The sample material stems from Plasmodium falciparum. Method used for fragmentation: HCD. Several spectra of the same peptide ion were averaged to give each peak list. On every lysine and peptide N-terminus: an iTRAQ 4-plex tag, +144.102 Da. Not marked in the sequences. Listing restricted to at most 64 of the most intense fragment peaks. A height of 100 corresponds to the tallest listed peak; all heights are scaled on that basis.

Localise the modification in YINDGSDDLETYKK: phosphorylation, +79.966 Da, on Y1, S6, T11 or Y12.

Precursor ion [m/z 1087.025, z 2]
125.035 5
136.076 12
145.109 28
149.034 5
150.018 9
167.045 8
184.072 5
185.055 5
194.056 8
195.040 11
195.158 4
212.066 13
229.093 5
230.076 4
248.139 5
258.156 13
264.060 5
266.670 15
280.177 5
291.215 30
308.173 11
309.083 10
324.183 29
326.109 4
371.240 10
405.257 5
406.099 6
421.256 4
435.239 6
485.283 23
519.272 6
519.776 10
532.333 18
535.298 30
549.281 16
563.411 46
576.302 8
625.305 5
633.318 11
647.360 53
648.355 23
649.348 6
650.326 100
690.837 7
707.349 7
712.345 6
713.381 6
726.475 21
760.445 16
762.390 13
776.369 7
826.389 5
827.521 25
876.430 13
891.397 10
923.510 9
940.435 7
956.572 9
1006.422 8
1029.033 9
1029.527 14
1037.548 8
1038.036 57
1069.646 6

The answer is S6, corresponding to YINDGS[Phospho]DDLETYKK. On the basis of b1 at 308.173, b3 at 535.298 and b4 at 650.326, the site that fits is S6, not Y1. Compatible with y4 at 827.521, y5 at 956.572 and y6 at 1069.646: S6. Not compatible: T11. On the basis of y3 at 726.475, y4 at 827.521 and y5 at 956.572, the site that fits is S6, not Y12.

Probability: 0.99
Peak identities:
136.076  imm(Y)
145.109  cleaved tag
230.076  int(ND)
280.177  a1
291.215  y1
308.173  b1
421.256  b2
535.298  b3
563.411  y2
650.326  b4
707.349  b5
713.381  y10-H3PO4++
726.475  y3
776.369  b6-H3PO4
827.521  y4
891.397  b7-H3PO4
956.572  y5
1006.422  b8-H3PO4
1038.036  p-H3PO4++
1069.646  y6